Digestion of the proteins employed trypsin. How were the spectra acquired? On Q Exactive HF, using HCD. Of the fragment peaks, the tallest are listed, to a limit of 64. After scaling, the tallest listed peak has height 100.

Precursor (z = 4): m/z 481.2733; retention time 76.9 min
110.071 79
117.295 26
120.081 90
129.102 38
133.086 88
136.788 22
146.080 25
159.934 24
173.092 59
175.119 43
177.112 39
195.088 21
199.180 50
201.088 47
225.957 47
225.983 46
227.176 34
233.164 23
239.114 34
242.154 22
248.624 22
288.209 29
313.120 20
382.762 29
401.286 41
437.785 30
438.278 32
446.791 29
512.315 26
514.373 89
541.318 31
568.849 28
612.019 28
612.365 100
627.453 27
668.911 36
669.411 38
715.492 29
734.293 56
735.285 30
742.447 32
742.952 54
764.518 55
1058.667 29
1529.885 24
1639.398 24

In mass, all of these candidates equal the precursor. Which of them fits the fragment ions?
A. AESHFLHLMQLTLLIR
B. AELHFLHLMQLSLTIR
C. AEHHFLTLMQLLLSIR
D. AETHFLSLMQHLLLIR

D. Matches (b and y ions) = 5 for A, 3 for B, 3 for C and 14 for D.

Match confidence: 99%
What each peak is:
m/z 612.365: y10^2
m/z 120.081: imm. F
m/z 514.373: y4
m/z 110.071: imm. H
m/z 173.092: a2
m/z 764.518: y6
m/z 742.952: y12^2 13C
m/z 199.180: LL-28 internal
m/z 201.088: b2
m/z 175.119: y1
m/z 401.286: y3
m/z 669.411: y11^2 13C
m/z 668.911: y11^2
m/z 227.176: LL internal
m/z 239.114: TH internal
m/z 438.278: y7-17^2
m/z 742.447: y12^2
m/z 288.209: y2
m/z 446.791: y7^2
m/z 382.762: y6^2
m/z 568.849: y9^2
m/z 627.453: y5
m/z 512.315: y8^2